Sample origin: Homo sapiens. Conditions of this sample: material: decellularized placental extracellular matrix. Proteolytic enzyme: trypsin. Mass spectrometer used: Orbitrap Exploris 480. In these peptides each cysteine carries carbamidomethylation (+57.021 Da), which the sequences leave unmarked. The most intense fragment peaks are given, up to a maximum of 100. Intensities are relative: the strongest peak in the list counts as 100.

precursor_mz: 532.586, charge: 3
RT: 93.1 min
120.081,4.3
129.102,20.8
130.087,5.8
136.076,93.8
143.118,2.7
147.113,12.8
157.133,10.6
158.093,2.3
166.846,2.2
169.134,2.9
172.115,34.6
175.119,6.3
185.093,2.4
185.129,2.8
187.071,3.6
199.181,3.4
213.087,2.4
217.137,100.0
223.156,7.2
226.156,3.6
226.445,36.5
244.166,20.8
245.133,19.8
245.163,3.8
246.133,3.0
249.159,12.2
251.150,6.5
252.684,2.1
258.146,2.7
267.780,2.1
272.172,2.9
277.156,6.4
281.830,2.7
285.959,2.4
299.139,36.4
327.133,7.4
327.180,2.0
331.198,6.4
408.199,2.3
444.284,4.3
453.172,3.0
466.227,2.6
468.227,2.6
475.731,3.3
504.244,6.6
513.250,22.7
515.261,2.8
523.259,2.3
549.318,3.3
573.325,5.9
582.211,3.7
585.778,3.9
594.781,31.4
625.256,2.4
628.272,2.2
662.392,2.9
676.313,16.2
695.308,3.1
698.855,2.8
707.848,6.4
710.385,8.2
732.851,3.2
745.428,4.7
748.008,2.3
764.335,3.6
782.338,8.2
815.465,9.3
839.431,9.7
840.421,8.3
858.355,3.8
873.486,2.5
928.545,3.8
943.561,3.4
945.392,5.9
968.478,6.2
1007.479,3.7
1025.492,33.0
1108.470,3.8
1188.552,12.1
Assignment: MLYYGEEHELSPK
Match confidence: very strong
Calculated mass: 1594.7337 Da
Backbone bonds with an ion: 12 of 12
Residues whose order the peaks leave open: none
Interpreted peaks:
y1-H2O: 129.102
y1-NH3: 130.087
Y immonium: 136.076
y1: 147.113
int. SP: 185.093
int. GE: 187.071
a2: 217.137
y2-H2O: 226.156
y2: 244.166
b2: 245.133
int. LY-CO: 249.159
int. LY: 277.156
int. YY-CO: 299.139
int. YY: 327.133
y3: 331.198
b3: 408.199
y4: 444.284
int. GEEH: 453.172
y8-H2O^2: 475.731
y9-H2O^2: 504.244
y9^2: 513.250
y5: 573.325
y10-H2O^2: 585.778
y10^2: 594.781
y11^2: 676.313
y6: 710.385
y12^2: 732.851
y7: 839.431
y8: 968.478
y9-H2O: 1007.479
y9: 1025.492
y10: 1188.552